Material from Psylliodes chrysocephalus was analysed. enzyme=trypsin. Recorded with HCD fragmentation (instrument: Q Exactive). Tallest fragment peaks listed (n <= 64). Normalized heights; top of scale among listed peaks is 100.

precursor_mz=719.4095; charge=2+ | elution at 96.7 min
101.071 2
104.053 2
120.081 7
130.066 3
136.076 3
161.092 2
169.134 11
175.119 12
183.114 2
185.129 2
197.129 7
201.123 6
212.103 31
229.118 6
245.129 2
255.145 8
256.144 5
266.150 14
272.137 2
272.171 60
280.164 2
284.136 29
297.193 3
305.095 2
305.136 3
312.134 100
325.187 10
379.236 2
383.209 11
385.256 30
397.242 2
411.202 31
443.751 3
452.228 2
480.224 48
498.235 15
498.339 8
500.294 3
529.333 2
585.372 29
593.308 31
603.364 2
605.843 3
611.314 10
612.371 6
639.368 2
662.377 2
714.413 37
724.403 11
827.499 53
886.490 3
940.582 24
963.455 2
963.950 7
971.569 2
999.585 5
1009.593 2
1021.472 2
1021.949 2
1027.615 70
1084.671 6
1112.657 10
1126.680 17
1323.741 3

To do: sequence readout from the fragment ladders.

Precursor: m/z 719.4095; charge: 2+; neutral mass: 1436.804 Da.

With water plus a proton (19.018) as the starting point, the y ladder from the C-terminus reads:
y1 175.119: +156.101 = R
y2 272.171: +97.052 = P
y3 385.256: +113.085 = L/I
y4 498.339: +113.083 = L/I
y5 585.372: +87.033 = S
y6 714.413: +129.041 = E
y7 827.499: +113.086 = L/I
y8 940.582: +113.083 = L/I
y9 1027.615: +87.033 = S
y10 1126.680: +99.065 = V
Subtract the last y ion from the whole peptide (MH+): 311.13 = a gap that this step does not resolve

The b ions, taken from the N-terminus, build up from a proton (1.007):
b? 312.134: +311.127 = a gap that this step does not resolve
b? 411.202: +99.068 = V
b? 498.235: +87.033 = S
b? 611.314: +113.079 = L/I
b? 724.403: +113.089 = L/I

What the steps support is <gap 311.127>VSLLESLLPR; they leave the rest open. L stands for leucine or isoleucine, which have the same mass.

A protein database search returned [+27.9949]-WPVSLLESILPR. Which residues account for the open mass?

- [+27.9949]-WP: calculated 311.127, observed 311.127
Its calculated mass is 1436.803 Da, and the precursor gives 1436.804.

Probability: 0.90
Identified fragments:
169.134	internal PV-CO
175.119	y1
183.114	internal SL-H2O
197.129	internal PV
201.123	internal SL
255.145	y2-NH3
272.171	y2
284.136	a2
312.134	b2
383.209	a3
385.256	y3
397.242	internal PVSL
411.202	b3
480.224	b4-H2O
498.235	b4
498.339	y4
585.372	y5
593.308	b5-H2O
603.364	y11-H2O^2+
611.314	b5
612.371	y11^2+
639.368	internal PVSLLE
714.413	y6
724.403	b6
827.499	y7
940.582	y8
1027.615	y9
1126.680	y10